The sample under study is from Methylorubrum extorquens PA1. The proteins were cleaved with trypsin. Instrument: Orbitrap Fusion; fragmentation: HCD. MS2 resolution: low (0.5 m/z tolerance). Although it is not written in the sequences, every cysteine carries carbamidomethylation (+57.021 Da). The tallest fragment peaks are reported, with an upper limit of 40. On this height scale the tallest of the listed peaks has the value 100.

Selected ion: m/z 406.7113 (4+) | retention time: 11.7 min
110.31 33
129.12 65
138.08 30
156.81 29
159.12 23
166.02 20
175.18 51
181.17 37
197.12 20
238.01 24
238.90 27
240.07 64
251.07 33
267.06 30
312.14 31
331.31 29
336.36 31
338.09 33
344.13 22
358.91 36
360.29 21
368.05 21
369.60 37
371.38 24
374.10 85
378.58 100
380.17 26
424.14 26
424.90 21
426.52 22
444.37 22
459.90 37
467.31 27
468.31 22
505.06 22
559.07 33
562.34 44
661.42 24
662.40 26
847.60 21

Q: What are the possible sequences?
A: {"IHEKPTAGEVSHYR": "99%"}

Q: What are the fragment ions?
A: y1 175.18; y2 338.09; y3++ 238.01; y4 562.34; y5 661.42; y5++ 331.31; y7 847.60; y7++ 424.14; y8++ 459.90; y10++ 559.07; b2 251.07; b3 380.17; H immonium 110.31